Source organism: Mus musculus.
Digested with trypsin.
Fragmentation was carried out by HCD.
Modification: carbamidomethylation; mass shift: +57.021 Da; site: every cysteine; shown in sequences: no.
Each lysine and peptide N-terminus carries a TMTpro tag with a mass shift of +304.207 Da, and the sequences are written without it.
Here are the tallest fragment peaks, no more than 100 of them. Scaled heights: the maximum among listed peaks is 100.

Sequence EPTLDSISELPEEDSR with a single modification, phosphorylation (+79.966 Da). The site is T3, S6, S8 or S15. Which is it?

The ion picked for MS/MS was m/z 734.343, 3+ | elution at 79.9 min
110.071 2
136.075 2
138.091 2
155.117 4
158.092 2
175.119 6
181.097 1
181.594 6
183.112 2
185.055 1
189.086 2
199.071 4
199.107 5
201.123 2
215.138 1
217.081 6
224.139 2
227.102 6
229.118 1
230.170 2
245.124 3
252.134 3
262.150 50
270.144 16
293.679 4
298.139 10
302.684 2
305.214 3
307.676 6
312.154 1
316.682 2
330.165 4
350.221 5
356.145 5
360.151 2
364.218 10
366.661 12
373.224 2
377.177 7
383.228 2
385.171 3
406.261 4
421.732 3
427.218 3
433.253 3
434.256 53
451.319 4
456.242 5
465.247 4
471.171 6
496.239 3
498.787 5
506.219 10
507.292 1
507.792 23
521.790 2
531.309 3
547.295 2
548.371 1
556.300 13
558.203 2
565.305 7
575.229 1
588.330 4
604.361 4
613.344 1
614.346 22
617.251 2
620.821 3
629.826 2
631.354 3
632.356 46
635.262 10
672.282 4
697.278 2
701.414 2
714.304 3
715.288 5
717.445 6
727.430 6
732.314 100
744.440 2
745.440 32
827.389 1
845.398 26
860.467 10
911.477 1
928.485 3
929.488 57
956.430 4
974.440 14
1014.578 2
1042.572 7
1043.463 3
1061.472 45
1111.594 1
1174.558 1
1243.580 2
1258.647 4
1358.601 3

The site is S6, that is, EPTLDS[+79.9663]ISELPEEDSR. Modification at S6 explains y9+ at 1061.472 and y10+ at 1174.558; modification at S8 does not. The observation of b3+ at 632.356, b4+ at 745.440 and b5+ at 860.467 is consistent with S6 and inconsistent with T3. The fragment evidence, y2+ at 262.150, y6+ at 732.314 and y9+ at 1061.472, agrees with S6 but not with S15.

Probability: 99%
Interpreted peaks:
  158.092 y1-NH3+
  175.119 y1+
  181.097 int(PT-H2O)
  183.112 int(IS-H2O)
  189.086 int(SE-CO)
  199.071 int(SE-H2O)
  199.107 int(PT)
  201.123 int(IS)
  215.138 int(TL)
  217.081 int(SE)
  227.102 int(PE)
  229.118 int(LD)
  245.124 y2-NH3+
  262.150 y2+
  305.214 intact tag
  312.154 int(TLD-H2O)
  330.165 int(TLD)
  356.145 int(PEE)
  360.151 y3-NH3+
  366.661 y6++
  377.177 y3+
  406.261 a1+
  427.218 int(PTLD)
  434.256 b1+
  471.171 int(PEED)
  506.219 y4+
  531.309 b2+
  558.203 int(PEEDS)
  604.361 a3+
  614.346 b3-H2O+
  617.251 y5-H2O+
  632.356 b3+
  635.262 y5+
  714.304 y6-H2O+
  715.288 y6-NH3+
  717.445 a4+
  727.430 b4-H2O+
  732.314 y6+
  745.440 b4+
  827.389 y7-H2O+
  845.398 y7+
  860.467 b5+
  929.488 b6-H3PO4+
  956.430 y8-H2O+
  974.440 y8+
  1042.572 b7-H3PO4+
  1043.463 y9-H2O+
  1061.472 y9+
  1174.558 y10+
  1243.580 y11-H3PO4+
  1258.647 b9-H3PO4+
  1358.601 y12-H3PO4+